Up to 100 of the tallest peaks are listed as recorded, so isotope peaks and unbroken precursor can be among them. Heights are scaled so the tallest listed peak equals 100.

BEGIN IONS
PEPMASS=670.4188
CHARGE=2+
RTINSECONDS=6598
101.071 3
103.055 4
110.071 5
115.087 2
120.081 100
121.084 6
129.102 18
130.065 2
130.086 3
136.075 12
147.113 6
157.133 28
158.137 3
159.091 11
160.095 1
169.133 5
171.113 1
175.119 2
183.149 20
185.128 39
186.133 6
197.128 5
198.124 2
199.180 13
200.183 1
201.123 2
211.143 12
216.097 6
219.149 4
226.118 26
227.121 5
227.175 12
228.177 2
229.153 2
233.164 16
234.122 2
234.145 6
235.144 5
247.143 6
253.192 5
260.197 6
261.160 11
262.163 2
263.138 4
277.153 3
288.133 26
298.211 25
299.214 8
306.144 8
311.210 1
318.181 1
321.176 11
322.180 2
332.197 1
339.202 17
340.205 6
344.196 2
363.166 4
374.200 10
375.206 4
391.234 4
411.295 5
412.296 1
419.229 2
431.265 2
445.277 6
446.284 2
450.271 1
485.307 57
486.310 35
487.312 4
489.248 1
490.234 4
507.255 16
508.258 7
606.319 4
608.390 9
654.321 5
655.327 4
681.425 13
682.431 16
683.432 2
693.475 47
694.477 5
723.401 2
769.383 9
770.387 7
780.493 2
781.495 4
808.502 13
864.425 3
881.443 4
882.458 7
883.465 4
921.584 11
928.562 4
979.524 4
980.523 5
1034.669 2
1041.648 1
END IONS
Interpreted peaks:
m/z 147.11: y(1)
m/z 261.16: y(2)
m/z 332.20: y(3)
m/z 445.28: y(4)
m/z 185.13: b(2)
m/z 298.21: b(3)
m/z 129.10: y(1)-H2O
m/z 130.09: y(1)-NH3
m/z 157.13: a(2)
m/z 101.07: imm Q
m/z 158.14: a(2) M+1
m/z 186.13: b(2) M+1
m/z 262.16: y(2) M+1
m/z 299.21: b(3) M+1
m/z 446.28: y(4) M+1
ID: LAIQDLKLLANK (prob. 90%)
Modifications: none
Formula: C61H110N16O17
Calculated mass: 1338.8235 Da
Intensity explained: 18%
Backbone bonds with an ion: 6 of 11
Neutral mass: 1338.823 Da
Order taken from the database: L1-A2, Q4-L8

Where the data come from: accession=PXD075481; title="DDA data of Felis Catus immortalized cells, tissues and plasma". Sample from Felis catus. Experimental condition: material: brain tissue; health: healthy. Digestion enzyme: trypsin. The peptide ions were fragmented by HCD; the mass spectrometer was Q Exactive HF.